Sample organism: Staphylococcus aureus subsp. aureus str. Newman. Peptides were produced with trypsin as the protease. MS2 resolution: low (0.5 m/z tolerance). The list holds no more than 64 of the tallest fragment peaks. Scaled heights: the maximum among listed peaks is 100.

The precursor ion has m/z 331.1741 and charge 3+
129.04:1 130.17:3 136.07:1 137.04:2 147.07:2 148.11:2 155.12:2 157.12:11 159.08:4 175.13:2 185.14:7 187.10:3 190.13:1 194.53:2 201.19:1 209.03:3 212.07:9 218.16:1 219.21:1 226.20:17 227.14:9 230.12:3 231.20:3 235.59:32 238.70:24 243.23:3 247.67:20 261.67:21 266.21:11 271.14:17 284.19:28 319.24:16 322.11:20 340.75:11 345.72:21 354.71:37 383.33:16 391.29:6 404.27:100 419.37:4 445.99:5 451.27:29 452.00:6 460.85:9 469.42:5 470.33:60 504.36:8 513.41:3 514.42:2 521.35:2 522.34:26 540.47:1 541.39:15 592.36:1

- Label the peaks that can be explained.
  y(2) +EK[Label:13C(6)15N(2)] (284.19), y(3) +W (470.33), y(3)^2 (235.59), y(4) +A (541.39), y(4)^2 (271.14), y(7)^2 +HIE (460.85), b(2) +AH (209.03), b(3) +I (322.11), b(4) +E (451.27), b(4)^2 (226.20), b(5) +A (522.34), b(5)^2 (261.67), b(6)^2 +W (354.71), b(7)^2 +E (419.37), y(2)-H2O (266.21), y(6)-H2O^2 (383.33), b(5)-H2O (504.36), b(6)-H2O^2 (345.72), immonium W (159.08)

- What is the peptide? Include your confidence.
  AHIEAWEK[Label:13C(6)15N(2)] 0.98

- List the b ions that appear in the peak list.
  b2, b3, b4, b5, b6 and b7.